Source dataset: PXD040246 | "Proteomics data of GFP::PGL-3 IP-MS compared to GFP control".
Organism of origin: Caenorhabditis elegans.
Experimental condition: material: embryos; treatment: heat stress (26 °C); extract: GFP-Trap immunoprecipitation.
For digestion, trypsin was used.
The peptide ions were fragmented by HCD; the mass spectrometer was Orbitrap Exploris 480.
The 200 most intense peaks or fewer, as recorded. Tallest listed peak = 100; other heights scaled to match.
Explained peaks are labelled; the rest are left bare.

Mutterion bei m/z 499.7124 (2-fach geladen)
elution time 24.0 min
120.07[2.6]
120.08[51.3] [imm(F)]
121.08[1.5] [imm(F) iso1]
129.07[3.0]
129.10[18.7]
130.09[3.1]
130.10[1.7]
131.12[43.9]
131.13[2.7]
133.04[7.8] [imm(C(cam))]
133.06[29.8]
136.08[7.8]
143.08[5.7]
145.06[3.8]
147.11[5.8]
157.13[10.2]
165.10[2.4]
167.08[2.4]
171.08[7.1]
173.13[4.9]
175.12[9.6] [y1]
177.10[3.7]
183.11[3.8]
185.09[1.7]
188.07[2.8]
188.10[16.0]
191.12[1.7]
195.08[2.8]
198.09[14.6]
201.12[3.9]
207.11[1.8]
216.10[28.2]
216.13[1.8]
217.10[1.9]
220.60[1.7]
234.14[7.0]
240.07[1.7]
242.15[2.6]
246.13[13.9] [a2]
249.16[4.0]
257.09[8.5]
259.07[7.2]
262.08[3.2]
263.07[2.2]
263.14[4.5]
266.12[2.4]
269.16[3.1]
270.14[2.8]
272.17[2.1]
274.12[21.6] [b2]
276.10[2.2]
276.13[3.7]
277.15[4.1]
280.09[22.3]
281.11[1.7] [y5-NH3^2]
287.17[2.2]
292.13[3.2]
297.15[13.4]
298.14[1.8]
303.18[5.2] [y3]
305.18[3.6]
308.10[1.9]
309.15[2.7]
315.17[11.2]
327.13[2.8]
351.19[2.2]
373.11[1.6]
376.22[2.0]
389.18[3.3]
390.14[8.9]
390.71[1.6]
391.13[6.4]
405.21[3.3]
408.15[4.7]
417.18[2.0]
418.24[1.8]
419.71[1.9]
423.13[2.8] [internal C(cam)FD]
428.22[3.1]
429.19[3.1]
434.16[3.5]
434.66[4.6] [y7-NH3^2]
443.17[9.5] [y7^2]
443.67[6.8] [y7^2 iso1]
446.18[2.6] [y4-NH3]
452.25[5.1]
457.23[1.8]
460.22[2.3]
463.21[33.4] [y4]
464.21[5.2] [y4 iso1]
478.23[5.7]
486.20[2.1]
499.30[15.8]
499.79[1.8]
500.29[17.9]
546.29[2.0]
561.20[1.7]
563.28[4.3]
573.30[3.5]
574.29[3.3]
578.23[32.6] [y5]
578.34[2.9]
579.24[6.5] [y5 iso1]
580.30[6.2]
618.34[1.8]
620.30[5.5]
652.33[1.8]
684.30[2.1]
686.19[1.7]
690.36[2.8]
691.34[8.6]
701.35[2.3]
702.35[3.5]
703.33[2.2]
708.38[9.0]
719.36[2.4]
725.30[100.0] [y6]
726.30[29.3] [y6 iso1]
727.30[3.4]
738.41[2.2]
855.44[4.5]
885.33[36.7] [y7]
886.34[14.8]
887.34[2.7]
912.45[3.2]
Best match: LC(cam)FDC(cam)GAR
Match probability: 99%
Modified residues: carbamidomethylation on C2 and carbamidomethylation on C5 | Chemical formula: C40H63N13O13S2 | Share of listed intensity explained: 40% | Backbone bonds with an ion: 6 of 7 | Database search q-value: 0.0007 | Protein match: Uncharacterized protein F07F6.4 (F07F6.4, Q09531) | Location: 27-34 | Stretches of unproven order: G6-A7